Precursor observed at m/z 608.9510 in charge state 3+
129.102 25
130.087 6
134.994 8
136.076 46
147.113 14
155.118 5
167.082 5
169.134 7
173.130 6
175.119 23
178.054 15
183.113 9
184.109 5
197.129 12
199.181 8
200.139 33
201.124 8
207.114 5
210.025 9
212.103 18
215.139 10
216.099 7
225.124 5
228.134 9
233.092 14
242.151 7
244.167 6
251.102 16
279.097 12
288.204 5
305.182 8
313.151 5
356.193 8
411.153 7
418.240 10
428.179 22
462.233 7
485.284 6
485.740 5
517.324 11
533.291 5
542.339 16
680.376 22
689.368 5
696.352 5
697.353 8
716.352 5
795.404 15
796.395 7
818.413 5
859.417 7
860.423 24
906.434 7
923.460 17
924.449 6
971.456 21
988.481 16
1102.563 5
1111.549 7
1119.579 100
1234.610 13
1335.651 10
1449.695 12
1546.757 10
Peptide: YDPNTDPVQDYVKDR
P(correct): 99%
Mods: none; Molecular formula: C79H117N21O29; Monoisotopic mass: 1823.8326 Da; Precursor error: -0.8 ppm; Bonds covered: 10 of 14; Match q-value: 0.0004; Taxon: Saccharomyces cerevisiae; Precursor neutral mass: 1823.831 Da
Fragment assignments:
129.102 25 ?
130.087 6 ?
134.994 8 ?
136.076 46 Y immonium
147.113 14 ?
155.118 5 ?
167.082 5 ?
169.134 7 internal PV-CO
173.130 6 ?
175.119 23 y1
178.054 15 ?
183.113 9 ?
184.109 5 internal PN-CO
197.129 12 internal PV
199.181 8 ?
200.139 33 internal VQ-CO
201.124 8 ?
207.114 5 ?
210.025 9 ?
212.103 18 internal PN
215.139 10 ?
216.099 7 internal NT
225.124 5 ?
228.134 9 internal VQ
233.092 14 ?
242.151 7 ?
244.167 6 ?
251.102 16 a2
279.097 12 b2
288.204 5 ?
305.182 8 ?
313.151 5 internal PNT
356.193 8 ?
411.153 7 ?
418.240 10 y3
428.179 22 internal DPNT
462.233 7 y7++
485.284 6 ?
485.740 5 ?
517.324 11 ?
533.291 5 ?
542.339 16 ?
680.376 22 y5
689.368 5 ?
696.352 5 ?
697.353 8 ?
716.352 5 y12-H2O++
795.404 15 y6
796.395 7 ?
818.413 5 ?
859.417 7 ?
860.423 24 ?
906.434 7 y7-NH3
923.460 17 y7
924.449 6 ?
971.456 21 ?
988.481 16 ?
1102.563 5 y9-NH3
1111.549 7 ?
1119.579 100 y9
1234.610 13 y10
1335.651 10 y11
1449.695 12 y12
1546.757 10 y13

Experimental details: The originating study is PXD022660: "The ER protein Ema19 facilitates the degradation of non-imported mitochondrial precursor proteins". Species listed for the study: Chlamydomonas reinhardtii and Saccharomyces cerevisiae. Conditions of this sample: material: cell lysate; medium: full medium with 2% glucose; extract: GFP-Trap co-immunoprecipitation, on-bead tryptic digest. The peptides result from digestion with trypsin. Analysis was carried out on Q Exactive HF. Where isotope peaks gave a fragment's charge, it was converted to its singly charged m/z.